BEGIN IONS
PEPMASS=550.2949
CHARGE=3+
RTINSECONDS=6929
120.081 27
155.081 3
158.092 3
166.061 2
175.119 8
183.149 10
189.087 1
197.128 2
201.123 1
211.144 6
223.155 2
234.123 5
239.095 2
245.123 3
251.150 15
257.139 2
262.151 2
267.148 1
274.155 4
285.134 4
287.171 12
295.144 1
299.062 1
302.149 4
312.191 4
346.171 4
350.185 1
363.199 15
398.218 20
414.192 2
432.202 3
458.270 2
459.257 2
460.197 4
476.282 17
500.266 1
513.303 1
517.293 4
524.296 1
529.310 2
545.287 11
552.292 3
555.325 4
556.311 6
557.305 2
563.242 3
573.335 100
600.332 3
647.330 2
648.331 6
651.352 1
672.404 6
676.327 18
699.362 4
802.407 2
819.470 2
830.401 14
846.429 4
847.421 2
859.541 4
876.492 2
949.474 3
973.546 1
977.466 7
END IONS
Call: LHFFMPGFVPLTSR (prob. 0.99)
Modifications: none | Molecular formula: C80H117N19O17S | Precursor error: +2.0 ppm | Explained intensity: 87% | Bond coverage: 12 of 13 | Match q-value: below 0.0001 | Residues the ladder does not order: L1-H2
Annotated peaks:
120.08  imm(F)
155.08  int(PG)
158.09  y1-NH3
175.12  y1
183.15  int(PL-CO)
189.09  int(TS)
197.13  int(VP)
211.14  int(PL)
223.16  a2
245.12  y2-NH3
251.15  b2
257.14  int(HF-CO)
262.15  y2
267.15  int(FF-CO)
285.13  int(HF)
287.17  y5++
295.14  int(FF)
302.15  int(PGF)
312.19  int(PLT)
346.17  y3-NH3
363.20  y3
398.22  b3
432.20  int(HFF)
458.27  y4-H2O
459.26  y4-NH3
476.28  y4
517.29  a4
545.29  b4
555.33  y5-H2O
556.31  y5-NH3
563.24  int(HFFM)
573.34  y5
648.33  a5
672.40  y6
676.33  b5
802.41  a7
819.47  y7
830.40  b7
876.49  y8
949.47  a8
973.55  y9
977.47  b8

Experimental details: The sample material stems from Mytilus edulis. Sample conditions: material: digestive gland mitochondria; extract: phosphoprotein enrichment; treatment: hypoxia-reoxygenation (10 min anoxia, 15 min reoxygenation). The protein sample was treated with trypsin for digestion. Instrument for these spectra: Q Exactive.